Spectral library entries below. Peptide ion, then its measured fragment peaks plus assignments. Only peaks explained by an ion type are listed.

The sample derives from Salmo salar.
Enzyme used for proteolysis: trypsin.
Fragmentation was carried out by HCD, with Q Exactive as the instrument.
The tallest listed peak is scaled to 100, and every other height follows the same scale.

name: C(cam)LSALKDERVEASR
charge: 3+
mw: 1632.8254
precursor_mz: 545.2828
mz_array: [131.082, 133.043, 157.109, 158.093, 159.076, 175.119, 242.186, 246.127, 262.151, 274.122, 333.189, 343.142, 359.204, 361.155, 414.178, 414.720, 423.725, 432.193, 454.248, 462.232, 481.240, 536.774, 539.608, 561.301, 593.316, 601.827, 637.345, 671.861, 672.348, 680.862, 737.406, 770.386, 788.399, 829.416, 846.438, 944.448, 1072.531]
intensity_array: [2, 16, 1, 2, 2, 10, 2, 71, 1, 9, 9, 4, 6, 8, 2, 7, 71, 1, 4, 4, 7, 7, 6, 7, 2, 15, 19, 9, 14, 100, 13, 2, 5, 2, 2, 8, 2]
annotation: ["internal SA-CO", "a1", "y1-H2O", "y1-NH3", "internal SA", "y1", "internal LK", "a2", "y2", "b2", "y3", "b3-H2O", "y6 2+", "b3", "b4-H2O", "y7-H2O 2+", "y7 2+", "b4", "y12 3+", "y4", "y8 2+", "y9-NH3 2+", "parent-NH3 3+", "y5", "y10-NH3 2+", "y10 2+", "y11 2+", "y12-H2O 2+", "y12-NH3 2+", "y12 2+", "y13 2+", "b7-H2O", "b7", "y7-NH3", "y7", "y8-NH3", "y9-NH3"]
Confidence: secure